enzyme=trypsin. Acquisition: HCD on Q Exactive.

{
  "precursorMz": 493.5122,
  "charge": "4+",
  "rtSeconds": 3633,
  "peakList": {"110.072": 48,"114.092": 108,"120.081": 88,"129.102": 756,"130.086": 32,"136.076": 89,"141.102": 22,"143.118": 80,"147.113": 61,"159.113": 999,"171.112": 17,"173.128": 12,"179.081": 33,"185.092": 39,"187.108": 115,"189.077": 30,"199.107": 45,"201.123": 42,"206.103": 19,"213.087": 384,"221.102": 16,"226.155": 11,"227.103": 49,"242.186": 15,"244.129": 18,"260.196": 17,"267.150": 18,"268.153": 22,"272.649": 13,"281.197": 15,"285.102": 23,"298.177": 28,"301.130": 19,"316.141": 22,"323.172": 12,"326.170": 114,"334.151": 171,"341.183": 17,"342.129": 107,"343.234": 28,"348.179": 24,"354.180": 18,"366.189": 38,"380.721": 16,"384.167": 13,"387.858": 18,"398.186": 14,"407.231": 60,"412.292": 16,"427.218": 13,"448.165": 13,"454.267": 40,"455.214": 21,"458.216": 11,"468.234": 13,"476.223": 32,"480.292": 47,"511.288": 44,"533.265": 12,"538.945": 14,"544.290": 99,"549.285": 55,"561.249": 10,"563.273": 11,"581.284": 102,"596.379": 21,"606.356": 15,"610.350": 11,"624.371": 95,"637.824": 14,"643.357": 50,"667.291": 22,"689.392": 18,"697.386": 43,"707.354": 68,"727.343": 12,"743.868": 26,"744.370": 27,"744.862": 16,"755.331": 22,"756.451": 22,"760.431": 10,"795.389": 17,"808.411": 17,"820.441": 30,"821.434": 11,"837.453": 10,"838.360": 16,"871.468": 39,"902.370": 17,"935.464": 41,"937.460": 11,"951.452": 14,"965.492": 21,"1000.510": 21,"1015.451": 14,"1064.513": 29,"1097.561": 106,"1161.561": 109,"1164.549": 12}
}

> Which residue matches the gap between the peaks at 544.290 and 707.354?
They sit 163.064 apart, and that matches tyrosine (Y) (residue mass 163.063).

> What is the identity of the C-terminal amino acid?
Lysine, K.

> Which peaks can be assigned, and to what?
{"immonium H": 110.07, "y1-H2O": 129.10, "y1-NH3": 130.09, "immonium Y": 136.08, "y1": 147.11, "a2": 159.11, "b2": 187.11, "y2-H2O": 242.19, "b3": 244.13, "y2": 260.20, "y4 2+": 272.65, "internal PDI": 326.17, "internal KPD": 341.18, "internal PED": 342.13, "y3-CH4SO": 343.23, "y5 2+": 354.18, "y9 3+": 387.86, "internal HM[+15.9949]I": 398.19, "y3": 407.23, "internal YHM[+15.9949]": 448.17, "b9 2+": 454.27, "internal DIPE": 455.21, "y7 2+": 468.23, "y4-CH4SO": 480.29, "y13 3+": 538.95, "y4": 544.29, "y9-CH4SO 2+": 549.29, "internal LYHM[+15.9949]": 561.25, "y9 2+": 581.28, "y10 2+": 637.82, "y5-CH4SO": 643.36, "internal PDIPED": 667.29, "b7": 697.39, "y5": 707.35, "y12 2+": 743.87, "y12 2+ isotope": 744.37, "internal PEDLYH": 755.33, "y6": 820.44, "y7-CH4SO": 871.47, "y7": 935.46, "y8-CH4SO": 1000.51, "y8": 1064.51, "y9-CH4SO": 1097.56, "y9": 1161.56}

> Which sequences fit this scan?
SVGLKPDIPEDLYHM[+15.9949]IK - 0.99

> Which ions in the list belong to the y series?
y1, y2, y3, y4, y5, y6, y7, y8, y9, y10, y12 and y13.